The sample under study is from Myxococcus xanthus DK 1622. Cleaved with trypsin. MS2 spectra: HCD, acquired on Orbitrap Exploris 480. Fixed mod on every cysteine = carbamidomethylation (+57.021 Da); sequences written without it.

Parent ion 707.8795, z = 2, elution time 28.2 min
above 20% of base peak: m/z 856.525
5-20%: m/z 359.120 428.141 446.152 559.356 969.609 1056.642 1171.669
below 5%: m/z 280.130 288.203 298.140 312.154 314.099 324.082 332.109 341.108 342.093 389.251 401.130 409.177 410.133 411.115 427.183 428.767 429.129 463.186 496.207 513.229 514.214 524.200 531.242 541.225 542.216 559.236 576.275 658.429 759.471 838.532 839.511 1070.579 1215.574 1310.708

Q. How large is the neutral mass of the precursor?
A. The m/z less the proton mass (1.00728), all multiplied by 2, is 1413.744 Da.

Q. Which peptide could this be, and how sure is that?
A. NEDSLPTVGLTLR
Probability correct: 99%

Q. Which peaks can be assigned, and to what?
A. 288.20: y2, 314.10: internal-EDS-H2O, 332.11: internal-EDS, 341.11: b3-H2O, 342.09: b3-NH3, 359.12: b3, 389.25: y3, 428.14: b4-H2O, 428.77: y8^2, 429.13: b4-NH3, 446.15: b4, 531.24: a5, 541.23: b5-H2O, 559.24: b5, 559.36: y5, 658.43: y6, 759.47: y7, 856.53: y8, 969.61: y9, 1056.64: y10, 1171.67: y11

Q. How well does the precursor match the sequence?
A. Calc. m/z 707.8805, error -1.3 ppm.

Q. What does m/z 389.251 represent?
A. m/z 389.251 is labelled y3, which refers to the last 3 residues (TLR), charge 1+.

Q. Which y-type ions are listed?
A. y2, y3, y5, y6, y7, y8, y9, y10 and y11.

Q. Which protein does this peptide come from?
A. Large ribosomal subunit protein uL6 (rplF, Q1D760), residues 131 to 143.